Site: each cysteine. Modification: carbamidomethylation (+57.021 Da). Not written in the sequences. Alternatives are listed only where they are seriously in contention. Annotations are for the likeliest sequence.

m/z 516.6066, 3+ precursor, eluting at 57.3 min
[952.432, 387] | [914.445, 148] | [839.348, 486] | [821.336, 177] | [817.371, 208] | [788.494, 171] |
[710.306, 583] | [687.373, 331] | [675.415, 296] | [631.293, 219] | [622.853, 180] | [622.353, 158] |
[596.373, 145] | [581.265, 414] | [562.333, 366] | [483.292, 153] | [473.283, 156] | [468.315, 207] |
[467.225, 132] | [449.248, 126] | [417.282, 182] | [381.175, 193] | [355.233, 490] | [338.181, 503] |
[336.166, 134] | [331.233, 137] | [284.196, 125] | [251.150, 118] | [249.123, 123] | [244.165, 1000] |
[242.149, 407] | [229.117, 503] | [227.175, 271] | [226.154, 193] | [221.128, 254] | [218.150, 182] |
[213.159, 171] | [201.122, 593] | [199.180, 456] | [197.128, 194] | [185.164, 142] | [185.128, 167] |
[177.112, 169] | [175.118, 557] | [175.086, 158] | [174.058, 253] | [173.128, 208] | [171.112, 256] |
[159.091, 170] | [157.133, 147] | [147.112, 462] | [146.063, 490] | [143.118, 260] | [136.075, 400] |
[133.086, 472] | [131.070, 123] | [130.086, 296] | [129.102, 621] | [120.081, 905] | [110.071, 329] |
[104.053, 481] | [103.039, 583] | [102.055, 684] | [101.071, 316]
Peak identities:
  101.071 Q immonium
  102.055 E immonium
  136.075 Y immonium
  175.118 y1
  199.180 a2
  227.175 b2
  242.149 int(LGA)
  284.196 b3
  338.181 y2
  355.233 b4
  467.225 y3
  468.315 b5
  581.265 y4
  596.373 b6
  710.306 y5
  821.336 y6-18
  839.348 y6
  952.432 y7
Rank 1: LLGALQLEENEYR (99%)
Modifications: none
Elemental formula: C68H110N18O23
Calculated monoisotopic mass: 1546.7991 Da
Error: -0.7 ppm
Backbone bonds with an ion: 11 of 12
Protein: Myosin heavy chain, striated muscle-like isoform X1 (LOC116299520, A0A6P8IE54)
Residues: 735-747
Precursor neutral mass: 1546.798 Da

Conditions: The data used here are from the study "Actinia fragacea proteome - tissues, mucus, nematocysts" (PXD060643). The sample is from Actinia fragacea. Recorded for this sample: material: nematocysts; extract: SDT buffer protein extract, trypsin digest. The peptides come from proteins digested with trypsin. Tandem mass spectra were obtained on Q Exactive HF.